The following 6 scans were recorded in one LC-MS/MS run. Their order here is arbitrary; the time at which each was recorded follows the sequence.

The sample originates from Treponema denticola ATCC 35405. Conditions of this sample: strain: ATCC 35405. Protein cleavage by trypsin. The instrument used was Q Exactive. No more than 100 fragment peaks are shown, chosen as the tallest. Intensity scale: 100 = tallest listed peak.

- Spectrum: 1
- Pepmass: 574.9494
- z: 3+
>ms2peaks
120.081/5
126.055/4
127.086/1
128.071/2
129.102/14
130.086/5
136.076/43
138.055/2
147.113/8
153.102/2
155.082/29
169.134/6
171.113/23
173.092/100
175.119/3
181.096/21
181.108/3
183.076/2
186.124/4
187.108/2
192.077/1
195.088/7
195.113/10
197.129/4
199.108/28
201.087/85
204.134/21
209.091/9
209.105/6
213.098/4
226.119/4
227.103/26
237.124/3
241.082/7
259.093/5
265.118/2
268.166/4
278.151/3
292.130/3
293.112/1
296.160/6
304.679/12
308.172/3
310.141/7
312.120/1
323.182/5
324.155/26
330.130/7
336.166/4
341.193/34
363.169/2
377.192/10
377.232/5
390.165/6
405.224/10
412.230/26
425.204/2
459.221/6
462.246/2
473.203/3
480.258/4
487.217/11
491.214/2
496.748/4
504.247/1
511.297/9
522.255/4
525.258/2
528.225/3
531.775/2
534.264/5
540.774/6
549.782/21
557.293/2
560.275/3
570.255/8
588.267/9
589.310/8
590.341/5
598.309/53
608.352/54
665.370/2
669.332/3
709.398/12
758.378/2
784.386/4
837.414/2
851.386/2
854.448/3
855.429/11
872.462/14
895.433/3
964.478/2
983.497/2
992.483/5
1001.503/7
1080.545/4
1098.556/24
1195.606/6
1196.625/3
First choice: AEEPTPPEYTPVAHGK (prob. 99%)
Peak annotations: 129.102 (y1-H2O) | 130.086 (y1-NH3) | 136.076 (Y immonium) | 147.113 (y1) | 169.134 (int(PV-CO)) | 171.113 (int(VA)) | 173.092 (a2) | 181.096 (int(PT-H2O)) | 181.108 (int(AH-CO)) | 183.076 (b2-H2O) | 186.124 (y2-H2O) | 187.108 (y2-NH3) | 195.088 (int(HG)) | 195.113 (int(PP)) | 197.129 (int(PV)) | 199.108 (int(PT)) | 201.087 (b2) | 204.134 (y2) | 209.091 (int(EP-H2O)) | 209.105 (int(AH)) | 227.103 (int(EP)) | 237.124 (int(YT-CO)) | 241.082 (int(EE-H2O)) | 259.093 (int(EE)) | 265.118 (int(YT)) | 268.166 (int(PVA)) | 278.151 (int(PTP-H2O)) | 293.112 (int(EY)) | 296.160 (int(PTP)) | 304.679 (y6^2) | 308.172 (int(VAH)) | 312.120 (b3-H2O) | 323.182 (y3-H2O) | 324.155 (int(PPE)) | 330.130 (b3) | 341.193 (y3) | 390.165 (int(PEY)) | 405.224 (int(PVAH)) | 412.230 (y4) | 425.204 (int(EPTP)) | 462.246 (int(PVAHG)) | 487.217 (int(PPEY)) | 491.214 (int(PEYT)) | 511.297 (y5) | 522.255 (int(PTPPE)) | 528.225 (b5) | 540.774 (y10-H2O^2) | 549.782 (y10^2) | 588.267 (int(PPEYT)) | 589.310 (y11-H2O^2) | 598.309 (y11^2) | 608.352 (y6) | 709.398 (y7) | 851.386 (b8) | 854.448 (y8-H2O) | 855.429 (y8-NH3) | 872.462 (y8) | 983.497 (y9-H2O) | 1001.503 (y9) | 1080.545 (y10-H2O) | 1098.556 (y10) | 1195.606 (y11)
RT: 37.7 min

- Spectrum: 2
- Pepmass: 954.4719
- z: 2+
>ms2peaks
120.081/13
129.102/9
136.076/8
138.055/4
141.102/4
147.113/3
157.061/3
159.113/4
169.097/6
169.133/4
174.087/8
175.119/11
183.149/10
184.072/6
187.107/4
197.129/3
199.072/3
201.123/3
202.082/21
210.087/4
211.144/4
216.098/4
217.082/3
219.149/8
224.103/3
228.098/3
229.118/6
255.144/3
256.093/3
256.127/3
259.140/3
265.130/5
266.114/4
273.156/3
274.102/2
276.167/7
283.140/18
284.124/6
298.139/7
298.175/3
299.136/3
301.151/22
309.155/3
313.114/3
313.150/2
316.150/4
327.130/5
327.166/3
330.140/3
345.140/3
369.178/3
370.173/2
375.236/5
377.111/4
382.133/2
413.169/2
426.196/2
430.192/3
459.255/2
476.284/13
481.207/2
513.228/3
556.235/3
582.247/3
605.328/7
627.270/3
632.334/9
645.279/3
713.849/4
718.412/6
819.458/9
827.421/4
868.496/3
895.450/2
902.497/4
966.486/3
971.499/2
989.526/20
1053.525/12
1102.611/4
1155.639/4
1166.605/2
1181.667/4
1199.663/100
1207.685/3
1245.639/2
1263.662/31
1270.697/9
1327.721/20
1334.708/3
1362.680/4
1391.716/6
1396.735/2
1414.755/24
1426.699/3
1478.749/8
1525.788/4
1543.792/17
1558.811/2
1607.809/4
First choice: NSVESGAPISM(ox)TLETVTR (prob. 99%)
Peak annotations: 174.087 (a2) | 175.119 (y1) | 184.072 (b2-H2O) | 202.082 (b2) | 216.098 (int(SGA)) | 256.093 (int(ESG-H2O)) | 259.140 (y2-NH3) | 273.156 (a3) | 274.102 (int(ESG)) | 276.167 (y2) | 283.140 (b3-H2O) | 284.124 (b3-NH3) | 298.139 (int(SVE-H2O)) | 298.175 (int(PIS)) | 301.151 (b3) | 313.150 (int(SGAP)) | 316.150 (int(SVE)) | 345.140 (int(ESGA)) | 375.236 (y3) | 413.169 (b4-NH3) | 430.192 (b4) | 459.255 (y4-NH3) | 476.284 (y4) | 556.235 (b6-H2O) | 605.328 (y5) | 627.270 (b7-H2O) | 632.334 (y11^2) | 645.279 (b7) | 718.412 (y6) | 819.458 (y7) | 902.497 (y8-CH4SO) | 966.486 (y8) | 989.526 (y9-CH4SO) | 1053.525 (y9) | 1102.611 (y10-CH4SO) | 1166.605 (y10) | 1199.663 (y11-CH4SO) | 1245.639 (y11-H2O) | 1263.662 (y11) | 1270.697 (y12-CH4SO) | 1327.721 (y13-CH4SO) | 1334.708 (y12) | 1391.716 (y13) | 1414.755 (y14-CH4SO) | 1478.749 (y14) | 1543.792 (y15-CH4SO) | 1607.809 (y15)
RT: 64.6 min

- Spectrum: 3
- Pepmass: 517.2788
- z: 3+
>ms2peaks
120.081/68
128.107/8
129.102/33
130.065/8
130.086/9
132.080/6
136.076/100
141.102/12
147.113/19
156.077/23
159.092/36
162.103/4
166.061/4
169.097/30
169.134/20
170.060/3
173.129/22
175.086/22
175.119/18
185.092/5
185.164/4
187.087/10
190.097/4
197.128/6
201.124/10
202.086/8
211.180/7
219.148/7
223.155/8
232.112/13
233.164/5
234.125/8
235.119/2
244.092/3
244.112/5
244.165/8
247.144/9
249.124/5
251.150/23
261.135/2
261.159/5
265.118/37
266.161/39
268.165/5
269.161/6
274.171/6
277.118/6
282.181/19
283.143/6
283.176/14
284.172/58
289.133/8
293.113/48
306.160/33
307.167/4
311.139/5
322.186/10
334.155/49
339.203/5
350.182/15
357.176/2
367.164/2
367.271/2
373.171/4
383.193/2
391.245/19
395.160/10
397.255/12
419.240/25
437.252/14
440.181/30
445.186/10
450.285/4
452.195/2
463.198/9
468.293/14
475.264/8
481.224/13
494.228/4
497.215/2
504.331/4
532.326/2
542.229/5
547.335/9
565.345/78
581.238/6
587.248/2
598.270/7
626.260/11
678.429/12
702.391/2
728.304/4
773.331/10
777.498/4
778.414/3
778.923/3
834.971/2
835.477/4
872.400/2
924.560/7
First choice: YEFWFVLPALHK (prob. 99%)
Peak annotations: 120.081 (F immonium) | 129.102 (y1-H2O) | 130.086 (y1-NH3) | 136.076 (Y immonium) | 141.102 (int(PA-CO)) | 147.113 (y1) | 159.092 (W immonium) | 169.097 (int(PA)) | 219.148 (int(FV-CO)) | 223.155 (int(LH-CO)) | 247.144 (int(FV)) | 249.124 (int(EF-CO)) | 251.150 (int(LH)) | 265.118 (a2) | 266.161 (y2-H2O) | 277.118 (int(EF)) | 282.181 (int(LPA)) | 283.176 (y5^2) | 284.172 (y2) | 293.113 (b2) | 306.160 (int(FW-CO)) | 322.186 (int(ALH)) | 334.155 (int(FW)) | 397.255 (y3) | 419.240 (int(PALH)) | 440.181 (b3) | 445.186 (int(EFW-H2O)) | 450.285 (y4-H2O) | 463.198 (int(EFW)) | 468.293 (y4) | 481.224 (int(FWF)) | 565.345 (y5) | 598.270 (a4) | 626.260 (b4) | 678.429 (y6) | 773.331 (b5) | 777.498 (y7) | 872.400 (b6) | 924.560 (y8)
RT: 78.7 min

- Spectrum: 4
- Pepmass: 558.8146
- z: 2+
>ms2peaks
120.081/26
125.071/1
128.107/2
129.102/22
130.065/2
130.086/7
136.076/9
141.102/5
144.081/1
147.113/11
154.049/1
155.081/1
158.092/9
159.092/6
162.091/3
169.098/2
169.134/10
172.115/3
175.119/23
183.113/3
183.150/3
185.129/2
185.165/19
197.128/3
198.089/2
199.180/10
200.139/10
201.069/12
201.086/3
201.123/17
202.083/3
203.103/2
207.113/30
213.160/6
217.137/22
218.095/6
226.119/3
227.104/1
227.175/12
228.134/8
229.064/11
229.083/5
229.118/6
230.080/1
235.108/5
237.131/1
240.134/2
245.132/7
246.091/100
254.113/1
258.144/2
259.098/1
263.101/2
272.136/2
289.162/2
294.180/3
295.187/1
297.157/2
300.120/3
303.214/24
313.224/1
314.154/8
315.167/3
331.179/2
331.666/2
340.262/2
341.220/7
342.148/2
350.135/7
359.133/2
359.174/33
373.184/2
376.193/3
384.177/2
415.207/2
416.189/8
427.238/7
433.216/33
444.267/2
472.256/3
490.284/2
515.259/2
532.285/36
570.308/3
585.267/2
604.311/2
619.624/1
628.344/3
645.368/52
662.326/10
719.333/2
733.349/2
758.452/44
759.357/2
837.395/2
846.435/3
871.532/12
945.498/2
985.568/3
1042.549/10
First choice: MNILLVGSGGR (prob. 99%)
Peak annotations: 158.092 (y1-NH3) | 175.119 (y1) | 185.165 (int(LV-CO)) | 199.180 (int(IL-CO)) | 200.139 (int(NI-CO)) | 202.083 (int(GSG)) | 213.160 (int(LV)) | 218.095 (a2) | 227.175 (int(IL)) | 228.134 (int(NI)) | 229.064 (b2-NH3) | 246.091 (b2) | 272.136 (y3-NH3) | 289.162 (y3) | 331.179 (a3) | 340.262 (int(ILL)) | 341.220 (int(NIL)) | 342.148 (b3-NH3) | 359.174 (b3) | 376.193 (y4) | 415.207 (y5-H2O) | 416.189 (y5-NH3) | 433.216 (y5) | 472.256 (b4) | 515.259 (y6-NH3) | 532.285 (y6) | 628.344 (y7-NH3) | 645.368 (y7) | 758.452 (y8) | 871.532 (y9)
Further peaks fit a co-eluting peptide: SFDIAPPVLEEGDKR, charge 3, m/z 558.29; its peaks: 235.108 (b2) | 303.214 (y2) | 350.135 (b3) | 733.349 (y6) | 846.435 (y7) | 945.498 (y8) | 1042.549 (y9)
RT: 65.5 min

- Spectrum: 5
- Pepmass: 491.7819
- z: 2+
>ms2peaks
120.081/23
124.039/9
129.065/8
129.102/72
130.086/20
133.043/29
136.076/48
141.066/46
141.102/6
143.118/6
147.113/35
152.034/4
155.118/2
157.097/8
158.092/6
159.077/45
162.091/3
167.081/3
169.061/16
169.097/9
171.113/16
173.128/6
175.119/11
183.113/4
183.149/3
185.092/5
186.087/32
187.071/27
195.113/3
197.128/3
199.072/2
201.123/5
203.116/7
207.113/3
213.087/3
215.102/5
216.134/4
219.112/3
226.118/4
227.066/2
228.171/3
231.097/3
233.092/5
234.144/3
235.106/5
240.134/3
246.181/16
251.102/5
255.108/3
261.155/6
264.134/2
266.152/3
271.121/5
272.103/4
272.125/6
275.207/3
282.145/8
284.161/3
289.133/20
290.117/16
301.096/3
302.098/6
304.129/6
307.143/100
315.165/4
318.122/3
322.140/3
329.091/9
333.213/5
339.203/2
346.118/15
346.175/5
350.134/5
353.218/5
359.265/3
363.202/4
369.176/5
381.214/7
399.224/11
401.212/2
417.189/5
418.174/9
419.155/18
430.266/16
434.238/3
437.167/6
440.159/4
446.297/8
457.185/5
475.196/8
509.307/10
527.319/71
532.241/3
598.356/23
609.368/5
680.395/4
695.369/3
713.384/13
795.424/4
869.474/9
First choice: IGVDAPPSVK (prob. 99%)
Peak annotations: 129.102 (y1-H2O) | 130.086 (y1-NH3) | 143.118 (a2) | 147.113 (y1) | 171.113 (b2) | 228.171 (y2-H2O) | 246.181 (y2) | 264.134 (int(PPS-H2O)) | 266.152 (int(APP)) | 272.125 (int(GVD)) | 282.145 (int(PPS)) | 284.161 (int(PSV)) | 333.213 (y3) | 381.214 (int(PPSV)) | 430.266 (y4) | 509.307 (y5-H2O) | 527.319 (y5) | 598.356 (y6) | 695.369 (y7-H2O) | 713.384 (y7) | 795.424 (y8-NH3) | 869.474 (y9)
RT: 40.9 min

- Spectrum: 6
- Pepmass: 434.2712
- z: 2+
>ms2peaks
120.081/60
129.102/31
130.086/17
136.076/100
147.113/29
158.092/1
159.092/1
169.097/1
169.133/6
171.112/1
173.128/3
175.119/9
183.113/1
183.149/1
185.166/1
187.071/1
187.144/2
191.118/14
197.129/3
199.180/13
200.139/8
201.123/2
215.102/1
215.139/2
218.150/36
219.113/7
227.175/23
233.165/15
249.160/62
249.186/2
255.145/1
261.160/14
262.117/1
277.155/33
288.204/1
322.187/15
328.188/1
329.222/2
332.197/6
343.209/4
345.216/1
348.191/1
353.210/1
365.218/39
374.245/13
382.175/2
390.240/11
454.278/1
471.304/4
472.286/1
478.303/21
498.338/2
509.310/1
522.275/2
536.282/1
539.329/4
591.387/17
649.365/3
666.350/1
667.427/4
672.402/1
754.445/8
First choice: IYILFAK (prob. 99%)
Peak annotations: 120.081 (F immonium) | 129.102 (y1-H2O) | 130.086 (y1-NH3) | 136.076 (Y immonium) | 147.113 (y1) | 191.118 (int(FA-CO)) | 199.180 (int(IL-CO)) | 200.139 (y2-H2O) | 201.123 (y2-NH3) | 218.150 (y2) | 219.113 (int(FA)) | 227.175 (int(IL)) | 233.165 (int(LF-CO)) | 249.160 (a2) | 261.160 (int(LF)) | 277.155 (b2) | 332.197 (int(LFA)) | 348.191 (y3-NH3) | 365.218 (y3) | 374.245 (int(ILF)) | 390.240 (b3) | 478.303 (y4) | 591.387 (y5) | 754.445 (y6)
RT: 69.5 min